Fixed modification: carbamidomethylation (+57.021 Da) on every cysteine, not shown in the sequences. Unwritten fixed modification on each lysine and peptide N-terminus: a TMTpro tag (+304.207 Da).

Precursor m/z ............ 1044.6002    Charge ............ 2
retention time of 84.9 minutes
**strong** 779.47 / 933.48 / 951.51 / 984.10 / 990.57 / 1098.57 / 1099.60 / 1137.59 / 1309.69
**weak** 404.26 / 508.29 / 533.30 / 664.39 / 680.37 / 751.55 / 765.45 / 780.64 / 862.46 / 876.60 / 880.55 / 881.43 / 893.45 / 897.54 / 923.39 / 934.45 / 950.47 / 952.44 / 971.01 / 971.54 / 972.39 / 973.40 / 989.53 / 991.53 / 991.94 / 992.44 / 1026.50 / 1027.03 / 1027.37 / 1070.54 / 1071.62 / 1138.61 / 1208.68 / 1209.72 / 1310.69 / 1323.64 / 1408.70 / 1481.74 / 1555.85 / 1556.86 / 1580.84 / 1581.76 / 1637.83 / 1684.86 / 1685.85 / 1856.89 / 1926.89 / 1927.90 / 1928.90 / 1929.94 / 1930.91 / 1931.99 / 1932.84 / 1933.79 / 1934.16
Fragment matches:
b1 404.26
y2 508.29
b2 533.30
y4 664.39
b3 680.37
a4 751.55
y5 765.45
b4 779.47
b4 isotope 780.64
b5-H2O 862.46
y6-NH3 876.60
b5 880.55
b5 isotope 881.43
y6 893.45
b6-H2O 933.48
b6 951.51
b6 isotope 952.44
y7 990.57
y7 isotope 991.53
a7 1070.54
b7 1098.57
b7 isotope 1099.60
y8 1137.59
y8 isotope 1138.61
y9 1208.68
y9 isotope 1209.72
y10 1309.69
y10 isotope 1310.69
b9 1323.64
y11 1408.70
b11 1481.74
y12 1555.85
y12 isotope 1556.86
b12 1580.84
b12 isotope 1581.76
b13 1637.83
y13 1684.86
y13 isotope 1685.85
Candidate: VEFVTAFPQTGVGK
How sure: 0.99
Modified residues: only the fixed ones
Elemental formula: C85[13C]14H156N18[15N]4O26
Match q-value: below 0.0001
Taxon: Streptomyces formicae

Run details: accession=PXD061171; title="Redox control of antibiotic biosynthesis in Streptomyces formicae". The biological material was derived from Streptomyces formicae. Conditions of this sample: material: whole-cell biomass; medium: SFM agar; time: 5 days growth. Digested with trypsin. Instrument: Orbitrap Eclipse, CID. Fragment m/z values are accurate only to about 0.5.